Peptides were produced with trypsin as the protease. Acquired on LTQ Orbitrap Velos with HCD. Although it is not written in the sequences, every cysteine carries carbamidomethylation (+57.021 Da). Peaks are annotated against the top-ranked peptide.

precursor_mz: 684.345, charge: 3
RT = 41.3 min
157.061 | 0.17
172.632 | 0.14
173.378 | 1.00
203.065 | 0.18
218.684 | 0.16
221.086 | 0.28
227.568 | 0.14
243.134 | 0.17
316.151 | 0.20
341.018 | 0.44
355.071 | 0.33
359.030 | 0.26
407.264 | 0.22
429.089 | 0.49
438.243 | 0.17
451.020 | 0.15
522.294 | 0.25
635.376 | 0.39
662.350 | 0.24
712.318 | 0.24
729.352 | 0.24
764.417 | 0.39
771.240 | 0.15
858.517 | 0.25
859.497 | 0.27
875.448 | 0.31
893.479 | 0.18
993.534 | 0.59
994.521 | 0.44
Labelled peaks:
mz,ion
407.264,y3 +FLK
522.294,y4 +D
635.376,y5 +I
764.417,y6 +E
993.534,y8 +TQ
203.065,b2 +SD
316.151,b3 +L
729.352,b7
875.448,y7-NH3
712.318,b7-NH3
Peptide call: SDLEANVDTLTQEIDFLK
Confidence: highly likely, 90%
Other possibilities: none
Mods: none
Elemental formula: C89H143N21O34
Calculated monoisotopic mass: 2050.0106 Da
Share of listed intensity explained: 36%
Precursor neutral mass: 2050.013 Da
Order taken from the database: S1-D2, E4-V7, D8-L10, T11-Q12, F16-K18